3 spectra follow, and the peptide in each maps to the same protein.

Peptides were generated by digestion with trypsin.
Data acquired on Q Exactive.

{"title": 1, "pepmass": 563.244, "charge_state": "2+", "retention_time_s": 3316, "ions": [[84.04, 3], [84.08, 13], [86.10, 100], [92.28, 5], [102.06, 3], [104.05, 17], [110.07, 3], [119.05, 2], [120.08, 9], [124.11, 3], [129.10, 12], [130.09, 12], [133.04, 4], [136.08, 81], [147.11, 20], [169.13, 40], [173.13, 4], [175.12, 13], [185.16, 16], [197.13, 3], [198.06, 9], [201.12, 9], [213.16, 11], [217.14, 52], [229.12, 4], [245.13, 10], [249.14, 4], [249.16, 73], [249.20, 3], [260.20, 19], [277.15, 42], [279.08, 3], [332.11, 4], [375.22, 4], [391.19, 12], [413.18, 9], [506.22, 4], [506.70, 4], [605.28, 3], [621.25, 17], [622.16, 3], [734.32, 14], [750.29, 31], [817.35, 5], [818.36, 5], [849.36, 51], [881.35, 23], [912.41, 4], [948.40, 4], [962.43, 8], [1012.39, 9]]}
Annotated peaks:
147.11  y1 +K
260.20  y2 +I
375.22  y3 +D
605.28  y5 +DD
734.32  y6 +E
881.35  y7 +M[Oxidation]
1012.39  y8 +M
506.70  y8++
245.13  b2 +IM
129.10  y1-H2O
130.09  y1-NH3
817.35  y7-CH4SO
948.40  y8-CH4SO
217.14  a2
84.04  immonium E-H2O
84.08  immonium K-NH3
86.10  immonium L/I
102.06  immonium E
104.05  immonium M
818.36  y7-CH4SO isotope
Plausible peptides:
- IMM[Oxidation]EDDDIK [very high, 99%]

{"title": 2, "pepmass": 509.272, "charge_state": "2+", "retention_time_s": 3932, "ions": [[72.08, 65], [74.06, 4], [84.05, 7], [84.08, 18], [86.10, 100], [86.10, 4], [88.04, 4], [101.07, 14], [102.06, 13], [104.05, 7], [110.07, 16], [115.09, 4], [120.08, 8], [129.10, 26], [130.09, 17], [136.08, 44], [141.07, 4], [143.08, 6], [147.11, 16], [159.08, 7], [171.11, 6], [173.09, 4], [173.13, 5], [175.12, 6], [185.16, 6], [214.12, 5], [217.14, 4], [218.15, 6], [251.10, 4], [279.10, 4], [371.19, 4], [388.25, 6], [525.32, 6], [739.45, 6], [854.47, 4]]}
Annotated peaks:
147.11  y1 +K
218.15  y2 +A
388.25  y4 +GI
525.32  y5 +H
739.45  y7 +TI
854.47  y8 +D
279.10  b2 +YD
129.10  y1-H2O
130.09  y1-NH3
251.10  a2
171.11  int. GI
74.06  immonium T
84.08  immonium K-NH3
86.10  immonium L/I
88.04  immonium D
110.07  immonium H
136.08  immonium Y
Plausible peptides:
- YDTIHGIAK [very high, 99%]

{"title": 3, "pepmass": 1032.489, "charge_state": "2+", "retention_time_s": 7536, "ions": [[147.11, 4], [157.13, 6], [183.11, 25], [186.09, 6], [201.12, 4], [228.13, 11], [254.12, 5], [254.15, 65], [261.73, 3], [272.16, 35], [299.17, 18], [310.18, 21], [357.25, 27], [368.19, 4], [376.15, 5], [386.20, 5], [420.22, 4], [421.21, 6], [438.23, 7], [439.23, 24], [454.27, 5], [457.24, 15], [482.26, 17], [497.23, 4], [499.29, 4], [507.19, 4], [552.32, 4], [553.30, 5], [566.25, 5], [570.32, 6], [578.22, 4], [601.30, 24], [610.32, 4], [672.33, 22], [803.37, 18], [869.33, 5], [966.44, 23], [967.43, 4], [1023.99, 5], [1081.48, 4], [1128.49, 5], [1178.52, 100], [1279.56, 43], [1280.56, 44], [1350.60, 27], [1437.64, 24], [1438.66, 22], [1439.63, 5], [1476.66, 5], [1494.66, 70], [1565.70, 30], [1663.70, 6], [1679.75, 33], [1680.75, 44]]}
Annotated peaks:
147.11  y1 +K
310.18  y2 +Y
438.23  y3 +Q
601.30  y4 +Y
672.33  y5 +A
803.37  y6 +M
966.44  y7 +Y
1081.48  y8 +D
1178.52  y9 +P
1279.56  y10 +T
1350.60  y11 +A
1437.64  y12 +S
1494.66  y13 +G
1565.70  y14 +A
1679.75  y15 +N
201.12  b2 +LS
272.16  b3 +A
499.29  b5 +IN
570.32  b6 +A
420.22  y3-H2O
421.21  y3-NH3
1476.66  y13-H2O
967.43  y18-NH3++
183.11  b2-H2O
254.15  b3-H2O
482.26  b5-NH3
552.32  b6-H2O
553.30  b6-NH3
610.32  b7-NH3
1023.99  parent-NH3++
186.09  int. NA
228.13  int. IN
299.17  int. AIN
376.15  int. PDY
386.20  int. SAIN
507.19  int. PDYM
578.22  int. PDYMA
1280.56  y10 isotope
1680.75  y15 isotope
Plausible peptides:
- LSAINAGSATPDYMAYQYK [very high, 99%]

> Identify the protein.
Glyceraldehyde-3-phosphate dehydrogenase (GAPD1, B8BQU2, Thalassiosira pseudonana).

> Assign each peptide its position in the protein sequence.
IMMEDDDIK (55-63), LSAINAGSATPDYMAYQYK (64-82), YDTIHGIAK (83-91).

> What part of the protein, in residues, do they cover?
10%, that is 37 of 375 residues.